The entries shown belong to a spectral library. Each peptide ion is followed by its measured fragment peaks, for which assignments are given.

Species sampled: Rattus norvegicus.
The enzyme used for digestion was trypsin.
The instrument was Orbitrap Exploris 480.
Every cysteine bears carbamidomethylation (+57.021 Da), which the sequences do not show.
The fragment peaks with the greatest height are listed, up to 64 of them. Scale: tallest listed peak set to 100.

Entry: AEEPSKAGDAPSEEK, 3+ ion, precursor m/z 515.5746
129.102	100	y1-H2O
136.076	5	?
143.118	29	?
147.113	40	y1
157.097	7	internal PS-CO
171.113	6	?
173.092	95	a2
175.119	74	?
185.092	8	internal PS
185.128	4	?
185.165	4	?
200.139	9	internal KA
201.087	72	b2
209.092	6	internal EP-H2O
213.160	5	?
216.134	20	internal SK
225.098	4	?
226.118	5	?
226.328	11	?
227.102	5	internal EP
228.134	13	?
228.170	4	?
231.097	5	internal EE-CO
248.160	6	?
256.165	25	?
258.145	14	y2-H2O
259.092	8	internal EE
260.197	11	?
261.156	9	?
270.181	10	?
271.176	13	?
272.172	40	?
276.155	13	y2
288.204	4	?
290.146	29	?
295.145	13	y5++
303.201	11	?
313.187	10	internal PSK
341.218	4	?
341.255	11	?
369.249	8	?
384.224	6	internal PSKA
386.224	6	?
387.187	5	y3-H2O
443.177	5	internal EEPS
487.269	59	?
492.229	10	y4
495.257	7	?
556.273	5	internal PSKAGD
589.282	35	y5
627.296	6	?
660.320	21	y6
667.303	10	?
733.410	8	?
775.347	4	y7
804.373	8	?
832.368	27	y8
870.466	6	?
903.404	36	y9
1031.499	6	y10
1118.531	9	y11
1118.535	7	?
1215.585	30	y12
1326.617	22	y13-H2O
Confidence: high, 99%

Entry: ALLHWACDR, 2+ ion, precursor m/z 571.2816
120.081	40	?
129.102	100	?
130.050	6	?
130.086	33	?
136.076	33	?
143.118	7	?
147.113	29	?
157.134	15	a2
159.092	13	immonium W
169.134	5	?
171.113	5	?
173.128	11	?
175.108	18	?
175.119	30	y1
185.092	19	?
185.128	11	b2
186.123	8	?
197.128	5	?
201.123	23	?
203.103	15	?
209.140	6	?
213.087	6	?
217.082	6	?
218.150	7	?
219.149	6	?
226.118	10	?
226.324	22	?
229.118	6	?
240.134	7	?
244.129	5	?
251.150	7	?
258.145	6	?
274.103	5	?
310.176	6	?
422.680	14	y6++
452.251	6	?
485.344	5	?
521.212	11	y4
527.317	14	?
534.726	7	?
540.727	6	?
549.731	16	?
562.284	6	?
568.316	5	?
585.254	5	?
589.332	10	?
622.355	7	?
623.816	7	?
624.313	10	?
673.348	5	?
673.848	8	?
678.324	7	?
682.341	6	?
683.349	9	?
688.403	5	?
707.293	31	y5
721.329	11	?
838.433	9	?
839.432	26	?
844.351	16	y6
915.553	10	?
925.417	6	?
938.503	17	?
957.431	5	y7
Confidence: high, 99%

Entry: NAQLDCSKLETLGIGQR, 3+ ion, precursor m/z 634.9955
120.081	55	?
129.102	87	?
133.043	11	immonium C(cam)
136.076	55	?
143.118	7	internal LG-CO
147.113	18	?
157.134	8	?
158.092	84	a2
171.113	11	internal LG
173.128	8	?
175.119	43	y1
183.149	12	?
185.092	7	?
185.165	9	?
186.087	41	b2
187.144	11	internal TL-CO
197.129	9	internal TL-H2O
199.180	7	?
200.103	18	internal AQ
201.123	11	?
213.087	10	?
214.154	8	internal QL-CO
215.139	7	internal TL
216.134	13	internal SK
219.149	13	?
226.323	24	?
228.097	7	?
242.149	7	internal QL
255.108	7	?
276.065	8	internal DC
288.203	7	?
314.146	42	b3
360.199	36	y3
389.150	7	internal LDC
473.283	16	y4
513.238	8	?
520.305	8	?
530.305	100	y5
567.297	9	?
604.277	8	?
643.388	42	y6
717.360	7	?
744.437	55	y7
791.398	8	?
834.360	12	?
838.513	7	?
851.439	30	?
859.449	14	y15++
873.479	65	y8
957.430	8	?
984.543	8	?
986.563	69	y9
997.424	12	?
1043.488	8	?
1114.656	20	y10
1201.689	25	y11
1267.695	17	?
1267.798	24	?
1361.723	25	y12
1476.749	41	y13
1589.835	41	y14
1599.825	7	?
1699.884	20	y15-H2O
1798.911	16	?
Confidence: high, 99%

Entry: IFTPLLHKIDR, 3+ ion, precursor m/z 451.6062
120.081	98	immonium F
129.102	83	?
136.076	40	?
143.082	8	?
143.118	14	?
147.113	28	?
171.076	7	?
171.113	12	?
173.128	90	?
175.119	78	y1
178.053	6	?
183.149	15	?
185.165	7	?
187.108	10	?
193.097	12	?
193.623	7	?
197.165	7	?
199.108	8	?
199.181	12	?
201.123	21	?
210.025	12	?
211.144	17	?
212.021	9	?
215.139	7	?
221.129	10	?
226.328	44	?
233.165	41	a2
235.107	7	?
238.002	8	?
239.998	11	?
249.123	7	?
249.160	7	?
251.151	6	?
255.145	9	?
258.145	8	?
261.160	13	b2
304.162	9	?
391.237	11	y6++
396.229	6	?
403.231	10	y3
439.229	8	?
454.339	12	?
496.306	50	y8++
506.274	6	?
531.326	30	y4
603.325	52	?
644.412	12	?
661.339	6	?
668.384	54	y5
674.394	7	?
701.330	47	?
701.434	13	?
781.468	27	y6
803.445	7	?
894.551	24	y7
901.531	100	?
932.480	11	?
991.604	17	y8
1049.541	7	?
1092.651	16	y9
1102.635	11	?
1104.532	11	?
1221.715	8	y10-H2O
1233.570	12	?
Confidence: high, 99%